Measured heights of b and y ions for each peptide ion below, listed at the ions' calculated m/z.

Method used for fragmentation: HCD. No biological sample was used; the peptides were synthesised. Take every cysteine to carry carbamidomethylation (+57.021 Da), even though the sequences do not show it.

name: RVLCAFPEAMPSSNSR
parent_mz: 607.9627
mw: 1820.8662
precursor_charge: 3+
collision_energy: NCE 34
m/z|relative abundance %|Annotation
175.119|16|y1
300.668|3|b5++
324.159|22|y6++
369.261|4|b3
422.729|3|b7++
463.226|9|y4
529.292|7|b4
550.258|17|y5
600.329|33|b5
647.298|100|y12++
647.311|100|y6
747.397|53|b6
778.351|12|y7
849.388|17|y8
973.492|22|b8
978.431|5|y9
1044.530|21|b9
1075.484|15|y10
1175.570|4|b10
//

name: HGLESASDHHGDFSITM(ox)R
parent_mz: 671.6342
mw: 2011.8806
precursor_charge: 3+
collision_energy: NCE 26
m/z|relative abundance %|Annotation
195.088|38|b2
308.172|16|b3
437.214|10|b4
467.704|11|b9++
536.234|43|b10++
540.251|68|y9++
564.745|19|b11++
608.780|83|y10++
622.258|24|b12++
666.294|8|y11++
770.387|15|y6
788.844|13|y14++
797.342|74|b8
853.365|26|y15++
909.907|44|y16++
934.401|42|b9
938.418|100|y17++
942.435|50|y8
1079.494|8|y9
//

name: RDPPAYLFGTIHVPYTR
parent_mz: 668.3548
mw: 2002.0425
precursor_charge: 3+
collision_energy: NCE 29
m/z|relative abundance %|Annotation
175.119|25|y1
272.135|37|b2
386.709|29|y6++
407.216|10|b7++
480.751|15|b8++
509.261|10|b9++
522.285|17|y9++
536.283|100|y4
537.278|30|b5
559.785|14|b10++
595.819|15|y10++
635.351|52|y5
684.857|72|b12++
700.341|45|b6
734.391|26|b13++
772.410|82|y6
813.425|46|b7
866.464|43|y15++
986.542|7|y8
1017.515|8|b9
1043.563|26|y9
1231.647|26|b11
//

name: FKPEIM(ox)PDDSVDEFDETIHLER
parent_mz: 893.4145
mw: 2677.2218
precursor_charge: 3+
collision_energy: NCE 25
m/z|relative abundance %|Annotation
175.119|20|y1
276.171|100|b2
304.162|14|y2
417.246|25|y3
554.305|39|y4
580.291|29|y9++
615.350|12|b5
702.326|40|y11++
762.385|19|b6
795.376|12|y13++
897.479|19|y7
958.929|68|y16++
1012.506|41|y8
1032.447|15|y17++
1089.492|33|b9
1159.574|18|y9
1202.036|88|y20++
1403.644|13|y11
//

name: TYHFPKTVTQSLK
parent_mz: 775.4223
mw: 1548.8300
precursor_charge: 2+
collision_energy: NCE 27
m/z|relative abundance %|Annotation
147.113|6|y1
260.197|4|y2
265.118|2|b2
347.229|5|y3
402.177|62|b3
475.287|2|y4
501.303|1|y9++
549.246|37|b4
574.837|6|y10++
576.335|5|y5
602.311|2|b10++
643.367|65|y11++
645.828|6|b11++
675.404|2|y6
702.370|5|b12++
724.898|5|y12++
776.451|4|y7
904.546|3|y8
974.509|2|b8
1001.599|100|y9
1148.667|30|y10
1285.726|4|y11
1290.648|4|b11
1403.732|4|b12
//

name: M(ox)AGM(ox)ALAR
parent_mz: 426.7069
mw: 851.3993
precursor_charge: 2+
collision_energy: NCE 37
m/z|relative abundance %|Annotation
175.119|77|y1
219.080|39|b2
246.156|58|y2
276.101|17|b3
289.160|2|y5++
317.671|2|y6++
353.189|14|y7++
359.240|58|y3
423.137|2|b4
430.277|100|y4
577.313|13|y5
634.334|25|y6
705.371|7|y7
//